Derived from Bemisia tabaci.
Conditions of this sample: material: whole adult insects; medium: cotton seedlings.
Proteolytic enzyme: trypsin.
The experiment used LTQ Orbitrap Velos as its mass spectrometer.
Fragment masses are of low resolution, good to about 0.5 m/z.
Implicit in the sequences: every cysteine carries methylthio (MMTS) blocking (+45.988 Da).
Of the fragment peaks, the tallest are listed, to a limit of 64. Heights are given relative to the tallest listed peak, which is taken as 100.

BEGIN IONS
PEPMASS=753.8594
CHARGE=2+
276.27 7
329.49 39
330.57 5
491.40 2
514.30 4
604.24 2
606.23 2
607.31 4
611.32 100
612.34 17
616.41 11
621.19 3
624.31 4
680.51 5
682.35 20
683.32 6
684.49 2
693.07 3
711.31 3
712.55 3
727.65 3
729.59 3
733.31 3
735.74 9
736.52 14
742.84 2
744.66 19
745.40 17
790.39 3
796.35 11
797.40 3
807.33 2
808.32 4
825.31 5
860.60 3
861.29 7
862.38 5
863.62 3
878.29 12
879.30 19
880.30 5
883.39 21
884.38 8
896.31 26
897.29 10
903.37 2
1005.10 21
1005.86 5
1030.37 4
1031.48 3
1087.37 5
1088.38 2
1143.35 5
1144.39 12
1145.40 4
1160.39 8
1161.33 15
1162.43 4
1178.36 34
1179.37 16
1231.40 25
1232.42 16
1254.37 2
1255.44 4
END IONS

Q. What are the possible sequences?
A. FQSGGFSNAPGQPGR [almost certain, 99%]

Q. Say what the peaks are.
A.
  276.27 b2
  329.49 y3
  514.30 y5
  606.23 b6-18
  611.32 y6
  612.34 y6 13C
  616.41 y13^2+
  624.31 b6
  680.51 y14^2+
  682.35 y7
  711.31 b7
  744.66 prec-18^2+
  796.35 y8
  807.33 b8-18
  808.32 b8-17
  825.31 b8
  878.29 b9-18
  879.30 b9-17
  880.30 b9-17 13C
  883.39 y9
  884.38 y9 13C
  896.31 b9
  897.29 b9 13C
  1030.37 y10
  1031.48 y10 13C
  1087.37 y11
  1088.38 y11 13C
  1144.39 y12
  1145.40 y12 13C
  1160.39 b12-18
  1161.33 b12-17
  1162.43 b12-17 13C
  1178.36 b12
  1179.37 b12 13C
  1231.40 y13
  1232.42 y13 13C

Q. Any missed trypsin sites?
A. Missed sites: 0.

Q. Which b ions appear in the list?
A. b2, b6, b7, b8, b9 and b12.

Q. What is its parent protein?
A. RRM domain-containing protein (BEMITA_LOCUS613, A0A9P0C4Z7), residues 171 to 185 (other genes whose proteins hold it: 1).

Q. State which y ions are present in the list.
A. y3, y5, y6, y7, y8, y9, y10, y11, y12, y13 and y14.